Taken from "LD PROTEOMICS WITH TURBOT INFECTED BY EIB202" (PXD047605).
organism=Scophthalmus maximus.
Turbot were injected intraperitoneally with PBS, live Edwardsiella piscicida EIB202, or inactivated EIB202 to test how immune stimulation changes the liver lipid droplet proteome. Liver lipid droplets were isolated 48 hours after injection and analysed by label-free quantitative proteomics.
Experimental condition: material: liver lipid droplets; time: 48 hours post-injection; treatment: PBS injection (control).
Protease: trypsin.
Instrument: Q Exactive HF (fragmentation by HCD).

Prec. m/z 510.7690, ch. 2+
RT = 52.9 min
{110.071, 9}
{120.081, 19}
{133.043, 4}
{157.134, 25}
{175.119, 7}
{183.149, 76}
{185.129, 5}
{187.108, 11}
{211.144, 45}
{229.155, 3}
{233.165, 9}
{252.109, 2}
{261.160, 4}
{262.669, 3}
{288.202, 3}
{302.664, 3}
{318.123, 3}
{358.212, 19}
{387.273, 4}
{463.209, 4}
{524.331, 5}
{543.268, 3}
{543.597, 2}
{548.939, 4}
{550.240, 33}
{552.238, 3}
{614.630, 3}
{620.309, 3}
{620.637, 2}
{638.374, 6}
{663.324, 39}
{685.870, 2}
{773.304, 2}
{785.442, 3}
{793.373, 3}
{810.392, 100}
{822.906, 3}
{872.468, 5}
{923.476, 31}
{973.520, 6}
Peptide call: PLFISQC[Carbamidomethyl]R
Certainty: secure
Modifications: carbamidomethylation on C7 | Theoretical neutral mass: 1019.5222 Da | Error: +1.2 ppm | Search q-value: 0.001 | Specificity: one end was not made by the enzyme | Order taken from the database: Q6-C7
Annotation: imm F 120.081, imm C(cam) 133.043, y(1) 175.119, a(2) 183.149, b(2) 211.144, internal LF-CO 233.165, internal LF 261.160, y(2)-NH3 318.123, b(3) 358.212, y(3) 463.209, y(4) 550.240, y(5) 663.324, y(6)-NH3 793.373, y(6) 810.392, y(7) 923.476